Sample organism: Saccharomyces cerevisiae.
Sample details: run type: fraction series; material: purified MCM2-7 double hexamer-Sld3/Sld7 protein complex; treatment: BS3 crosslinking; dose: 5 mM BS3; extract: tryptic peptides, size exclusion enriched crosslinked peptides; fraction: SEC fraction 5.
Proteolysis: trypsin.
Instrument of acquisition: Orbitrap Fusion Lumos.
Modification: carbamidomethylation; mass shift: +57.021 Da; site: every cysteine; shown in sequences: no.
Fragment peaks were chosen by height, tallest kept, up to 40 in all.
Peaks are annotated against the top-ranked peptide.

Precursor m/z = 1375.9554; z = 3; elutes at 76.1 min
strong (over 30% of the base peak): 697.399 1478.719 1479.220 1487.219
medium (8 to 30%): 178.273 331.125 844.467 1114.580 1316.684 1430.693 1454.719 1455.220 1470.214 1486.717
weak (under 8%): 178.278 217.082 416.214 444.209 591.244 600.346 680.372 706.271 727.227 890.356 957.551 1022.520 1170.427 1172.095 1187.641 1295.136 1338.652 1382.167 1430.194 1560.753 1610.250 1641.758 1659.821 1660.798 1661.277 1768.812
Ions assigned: 1479.220 is y26++ 13C, 697.399 is y6, 1478.719 is y26++, 844.467 is y7, 1470.214 is y26-NH3++, 331.125 is b3, 1114.580 is y19++, 1316.684 is y11, 1430.693 is y25++ 13C, 444.209 is b4, 957.551 is y8, 591.244 is b5, 1187.641 is y10, 680.372 is y6-NH3, 1560.753 is y13, 1170.427 is b10, 1659.821 is y14, 1172.095 is y20++, 217.082 is b2, 600.346 is y5, 1430.194 is y25++, 706.271 is b6, 416.214 is a4, 1022.520 is y17++, 890.356 is b8-H2O
Peptide: SENLM[Oxidation]DTTM[Oxidation]DPPSSMNDALREVVEDETELFPPNLTR
Chance of being right: 0.98
Other possibilities: none
PTMs: oxidation on M5 and oxidation on M9
Molecular formula: C171H273N45O67S3
Theoretical neutral mass: 4124.8501 Da
Mass error: -1.4 ppm
Share of listed intensity explained: 69%
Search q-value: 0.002
Organism: Saccharomyces cerevisiae
Order not shown by the fragments: S1-E2, T7-D10, P12-N16, A18-L19, R20-V22, E24-D25, T27-E28, P32-R36